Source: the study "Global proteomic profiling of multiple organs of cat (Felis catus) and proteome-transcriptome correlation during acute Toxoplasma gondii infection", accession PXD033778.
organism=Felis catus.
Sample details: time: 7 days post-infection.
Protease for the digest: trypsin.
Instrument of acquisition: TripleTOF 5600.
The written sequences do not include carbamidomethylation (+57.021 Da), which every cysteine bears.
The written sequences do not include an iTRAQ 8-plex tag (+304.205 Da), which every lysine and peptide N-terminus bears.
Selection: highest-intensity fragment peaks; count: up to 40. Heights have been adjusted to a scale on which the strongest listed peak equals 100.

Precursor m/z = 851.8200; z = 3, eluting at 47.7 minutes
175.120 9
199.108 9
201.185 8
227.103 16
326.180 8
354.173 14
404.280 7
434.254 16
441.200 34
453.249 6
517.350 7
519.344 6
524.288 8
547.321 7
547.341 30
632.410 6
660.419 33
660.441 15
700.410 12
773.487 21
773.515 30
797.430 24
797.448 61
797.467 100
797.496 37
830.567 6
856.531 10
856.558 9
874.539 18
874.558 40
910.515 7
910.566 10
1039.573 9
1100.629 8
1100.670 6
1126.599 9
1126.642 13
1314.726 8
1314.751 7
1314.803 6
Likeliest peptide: ELIITPEVDLSEIPGAQVAVR (99%)
Modified residues: only the fixed ones | Monoisotopic mass: 2552.4368 Da | Intensity explained: 57% | Bond coverage: 12 of 20 | Organism: Felis catus
Marked peaks:
175.120 9 y1+
199.108 9 internal TP
201.185 8 unknown
227.103 16 internal PE
326.180 8 unknown
354.173 14 unknown
404.280 7 unknown
434.254 16 b1+
441.200 34 internal PEVD
453.249 6 internal PGAQV
517.350 7 unknown
519.344 6 a2+
524.288 8 internal PGAQVA
547.321 7 unknown
547.341 30 b2+
632.410 6 unknown
660.419 33 b3+
660.441 15 unknown
700.410 12 y7+
773.487 21 unknown
773.515 30 b4+
797.430 24 unknown
797.448 61 unknown
797.467 100 y8+
797.496 37 unknown
830.567 6 unknown
856.531 10 b5-H2O+
856.558 9 unknown
874.539 18 unknown
874.558 40 b5+
910.515 7 unknown
910.566 10 unknown
1039.573 9 y10+
1100.629 8 unknown
1100.670 6 b7+
1126.599 9 unknown
1126.642 13 y11+
1314.726 8 unknown
1314.751 7 b9+
1314.803 6 unknown